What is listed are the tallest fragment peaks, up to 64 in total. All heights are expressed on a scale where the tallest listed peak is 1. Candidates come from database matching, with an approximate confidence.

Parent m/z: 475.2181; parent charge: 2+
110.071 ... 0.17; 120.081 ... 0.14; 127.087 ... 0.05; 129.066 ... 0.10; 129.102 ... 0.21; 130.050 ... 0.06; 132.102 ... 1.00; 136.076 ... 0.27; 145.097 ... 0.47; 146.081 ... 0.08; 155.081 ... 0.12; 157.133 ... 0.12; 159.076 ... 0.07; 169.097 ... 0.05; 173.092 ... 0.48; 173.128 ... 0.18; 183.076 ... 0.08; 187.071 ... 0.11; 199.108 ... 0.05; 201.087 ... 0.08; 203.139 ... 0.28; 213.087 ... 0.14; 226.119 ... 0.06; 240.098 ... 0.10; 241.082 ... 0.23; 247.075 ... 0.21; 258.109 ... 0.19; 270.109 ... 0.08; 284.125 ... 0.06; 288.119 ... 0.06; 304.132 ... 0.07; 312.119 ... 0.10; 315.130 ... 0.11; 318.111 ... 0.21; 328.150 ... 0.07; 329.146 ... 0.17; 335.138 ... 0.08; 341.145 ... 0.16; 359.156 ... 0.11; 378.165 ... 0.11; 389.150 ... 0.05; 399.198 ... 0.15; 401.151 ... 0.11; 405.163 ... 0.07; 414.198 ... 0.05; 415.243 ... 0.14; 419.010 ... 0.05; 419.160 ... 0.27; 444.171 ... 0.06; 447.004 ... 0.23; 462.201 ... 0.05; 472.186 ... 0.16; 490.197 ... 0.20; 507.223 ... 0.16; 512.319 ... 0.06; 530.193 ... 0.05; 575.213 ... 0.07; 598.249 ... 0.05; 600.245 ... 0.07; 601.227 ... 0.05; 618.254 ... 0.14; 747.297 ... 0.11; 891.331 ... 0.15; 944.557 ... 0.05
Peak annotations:
132.102: y1 +L
203.139: y2 +A
173.092: b2 +TA
304.132: b3 +M
419.160: b4 +D
490.197: b5 +A
618.254: b6 +Q
747.297: b7 +E
155.081: b2-H2O
401.151: b4-H2O
472.186: b5-H2O
600.245: b6-H2O
601.227: b6-NH3
145.097: a2
462.201: a5
315.130: internal DAQ
318.111: internal AMD
329.146: internal AQE
389.150: internal AMDA
444.171: internal DAQE
Rank 1: TAMDAQEAL
Confidence in the match: 99%
Modified residues: none; Molecular formula: C38H64N10O16S; Matched intensity: 46%; Backbone bonds with an ion: 7 of 8; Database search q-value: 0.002; Taxon: Homo sapiens; Order taken from the database: T1-A2

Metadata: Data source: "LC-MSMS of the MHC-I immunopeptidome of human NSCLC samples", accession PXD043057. This one is from Homo sapiens. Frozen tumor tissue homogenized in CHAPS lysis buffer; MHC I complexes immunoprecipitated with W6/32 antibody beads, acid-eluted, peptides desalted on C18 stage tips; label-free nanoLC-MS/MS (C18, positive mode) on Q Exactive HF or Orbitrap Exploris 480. Measurement was carried out with no protease digestion.